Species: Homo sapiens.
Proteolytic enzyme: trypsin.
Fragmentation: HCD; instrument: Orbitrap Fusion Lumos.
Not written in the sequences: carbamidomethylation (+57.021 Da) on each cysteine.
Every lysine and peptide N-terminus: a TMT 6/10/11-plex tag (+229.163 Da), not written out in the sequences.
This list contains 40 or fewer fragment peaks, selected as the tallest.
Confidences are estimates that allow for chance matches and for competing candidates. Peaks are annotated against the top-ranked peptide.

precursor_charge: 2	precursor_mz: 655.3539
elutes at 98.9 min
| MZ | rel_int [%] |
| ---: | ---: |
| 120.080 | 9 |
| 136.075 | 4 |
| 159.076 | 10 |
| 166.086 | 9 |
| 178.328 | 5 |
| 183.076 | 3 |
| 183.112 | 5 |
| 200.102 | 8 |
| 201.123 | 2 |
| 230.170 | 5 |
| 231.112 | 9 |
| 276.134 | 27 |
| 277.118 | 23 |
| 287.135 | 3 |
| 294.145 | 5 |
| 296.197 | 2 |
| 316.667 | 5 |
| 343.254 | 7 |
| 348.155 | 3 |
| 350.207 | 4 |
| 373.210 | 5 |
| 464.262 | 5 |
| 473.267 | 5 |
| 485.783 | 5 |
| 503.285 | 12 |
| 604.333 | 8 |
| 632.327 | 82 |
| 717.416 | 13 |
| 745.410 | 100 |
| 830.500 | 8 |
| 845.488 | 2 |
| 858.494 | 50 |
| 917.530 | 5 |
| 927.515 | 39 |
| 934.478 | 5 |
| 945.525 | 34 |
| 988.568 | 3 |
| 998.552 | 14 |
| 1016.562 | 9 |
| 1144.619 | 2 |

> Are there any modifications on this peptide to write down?
No.

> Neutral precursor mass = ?
1308.693 Da, obtained as 2 × (m/z − 1.00728).

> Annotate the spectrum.
y_1 +F: 166.09
y_2 +Q: 294.15
b_1 +L: 343.25
b_2 +C: 503.29
b_3 +E: 632.33
b_4 +L: 745.41
b_5 +L: 858.49
b_6 +S: 945.53
b_7 +A: 1016.56
b_8 +Q: 1144.62
y_2-H2O: 276.13
y_2-NH3: 277.12
y_3-NH3: 348.16
b_6-H2O: 927.52
b_7-H2O: 998.55
a_3: 604.33
a_4: 717.42
a_5: 830.50
a_6: 917.53
a_7: 988.57
internal SA: 159.08
internal LS-H2O: 183.11
internal AQ: 200.10
internal LS: 201.12
internal SAQ: 287.14
Imm-F: 120.08
intact tag: 230.17

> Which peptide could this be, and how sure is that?
  LCELLSAQF (99%)